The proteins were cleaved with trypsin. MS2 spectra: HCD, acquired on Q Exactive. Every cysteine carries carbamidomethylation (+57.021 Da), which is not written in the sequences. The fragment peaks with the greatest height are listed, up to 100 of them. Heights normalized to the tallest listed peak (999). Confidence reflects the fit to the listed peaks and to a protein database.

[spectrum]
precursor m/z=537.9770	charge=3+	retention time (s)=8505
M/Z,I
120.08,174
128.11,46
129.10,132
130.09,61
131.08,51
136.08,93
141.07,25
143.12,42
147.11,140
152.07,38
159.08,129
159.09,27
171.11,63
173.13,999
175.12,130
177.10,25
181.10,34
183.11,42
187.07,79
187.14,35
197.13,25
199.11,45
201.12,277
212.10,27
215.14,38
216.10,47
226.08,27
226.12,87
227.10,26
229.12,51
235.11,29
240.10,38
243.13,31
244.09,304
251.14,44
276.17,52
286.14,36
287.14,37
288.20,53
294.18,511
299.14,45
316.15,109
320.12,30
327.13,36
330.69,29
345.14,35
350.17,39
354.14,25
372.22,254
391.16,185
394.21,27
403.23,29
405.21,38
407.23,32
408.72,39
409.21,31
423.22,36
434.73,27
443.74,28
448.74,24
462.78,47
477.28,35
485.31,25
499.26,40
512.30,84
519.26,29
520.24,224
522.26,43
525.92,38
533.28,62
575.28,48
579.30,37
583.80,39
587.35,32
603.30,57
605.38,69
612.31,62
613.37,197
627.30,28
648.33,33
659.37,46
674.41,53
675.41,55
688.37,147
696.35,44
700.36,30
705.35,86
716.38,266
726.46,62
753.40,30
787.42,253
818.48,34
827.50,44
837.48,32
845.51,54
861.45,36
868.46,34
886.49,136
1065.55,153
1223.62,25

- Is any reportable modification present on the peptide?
  Yes (oxidation on M1).

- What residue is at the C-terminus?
  K = lysine.

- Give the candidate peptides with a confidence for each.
  - M(ox)KLEGLPTLGAIPQK - firm

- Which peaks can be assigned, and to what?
  147.11: y1
372.22: y3
485.31: y4
613.37: y6
726.46: y7
827.50: y8
462.78: y9 2+
575.28: b5
688.37: b6
886.49: b8
443.74: b8 2+
129.10: y1-H2O
130.09: y1-NH3
868.46: b8-H2O
434.73: b8-H2O 2+

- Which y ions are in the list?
  y1, y3, y4, y6, y7, y8 and y9.

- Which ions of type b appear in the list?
  b5, b6 and b8.

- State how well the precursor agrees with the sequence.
  We calculate m/z 537.9761, so the error is +1.6 ppm.

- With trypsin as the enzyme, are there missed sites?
  Total missed: 1 (after K2).